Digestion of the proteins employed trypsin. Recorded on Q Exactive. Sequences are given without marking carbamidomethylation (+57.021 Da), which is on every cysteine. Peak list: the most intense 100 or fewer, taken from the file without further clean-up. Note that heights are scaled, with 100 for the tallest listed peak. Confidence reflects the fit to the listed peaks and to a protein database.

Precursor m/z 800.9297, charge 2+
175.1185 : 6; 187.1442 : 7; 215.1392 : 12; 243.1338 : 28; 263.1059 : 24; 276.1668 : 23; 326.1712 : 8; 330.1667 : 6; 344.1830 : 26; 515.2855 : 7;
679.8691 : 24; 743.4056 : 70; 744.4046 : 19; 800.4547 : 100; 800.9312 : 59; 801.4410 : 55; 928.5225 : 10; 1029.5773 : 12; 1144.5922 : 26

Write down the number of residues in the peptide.
Length: 14 residues.

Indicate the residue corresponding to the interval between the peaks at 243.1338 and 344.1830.
The spacing comes out at 101.0492. That corresponds to threonine (T), residue mass 101.0477.

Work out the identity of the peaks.
y1+	175.1185
y2+	276.1668
y6+	743.4056
y8+	928.5225
y9+	1029.5773
y9++	515.2855
y10+	1144.5922
y12++	679.8691
b2+	243.1338
b3+	344.1830
b3-H2O+	326.1712
a2+	215.1392
precursor++	800.9312
int TLD	330.1667
y6+ isotope	744.4046

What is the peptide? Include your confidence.
LETLDTGKPIQETR
Confidence: 99%